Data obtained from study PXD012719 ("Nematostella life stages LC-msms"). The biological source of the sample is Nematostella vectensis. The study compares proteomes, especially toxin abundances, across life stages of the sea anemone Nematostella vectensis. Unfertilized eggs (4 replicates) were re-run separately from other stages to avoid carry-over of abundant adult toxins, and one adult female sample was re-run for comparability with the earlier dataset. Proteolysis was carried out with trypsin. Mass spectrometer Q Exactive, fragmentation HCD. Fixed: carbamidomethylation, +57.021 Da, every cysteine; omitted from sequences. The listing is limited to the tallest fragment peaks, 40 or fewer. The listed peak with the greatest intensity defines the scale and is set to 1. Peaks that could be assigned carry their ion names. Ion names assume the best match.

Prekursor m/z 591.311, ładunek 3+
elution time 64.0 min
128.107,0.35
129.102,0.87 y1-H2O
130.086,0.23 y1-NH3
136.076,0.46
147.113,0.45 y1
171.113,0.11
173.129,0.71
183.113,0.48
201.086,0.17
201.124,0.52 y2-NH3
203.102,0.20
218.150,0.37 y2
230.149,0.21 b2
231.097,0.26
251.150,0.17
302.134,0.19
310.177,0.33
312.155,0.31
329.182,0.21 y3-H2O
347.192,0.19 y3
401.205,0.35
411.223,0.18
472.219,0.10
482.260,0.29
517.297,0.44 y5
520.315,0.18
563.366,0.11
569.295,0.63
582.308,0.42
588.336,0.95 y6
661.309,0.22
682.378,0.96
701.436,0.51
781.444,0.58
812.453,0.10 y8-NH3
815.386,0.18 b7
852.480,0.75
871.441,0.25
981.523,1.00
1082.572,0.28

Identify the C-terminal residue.
It is lysine (K).

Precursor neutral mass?
1770.911 Da. Working: subtract the proton mass 1.00728 from the m/z, then multiply by 3.

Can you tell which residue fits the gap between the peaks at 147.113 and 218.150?
They sit 71.037 apart, and that matches alanine (A) (residue mass 71.037).

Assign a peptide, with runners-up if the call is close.
TKDENLNQQLAGIEAK
P(correct): 99%
Other contenders: none in contention
Probable co-eluting peptide: VTEAVLSATYK (2+, m/z 591.32): 310.177: y2, 401.205: b4, 411.223: y3, 482.260: y4, 569.295: y5, 682.378: y6, 781.444: y7, 852.480: y8, 981.523: y9, 1082.572: y10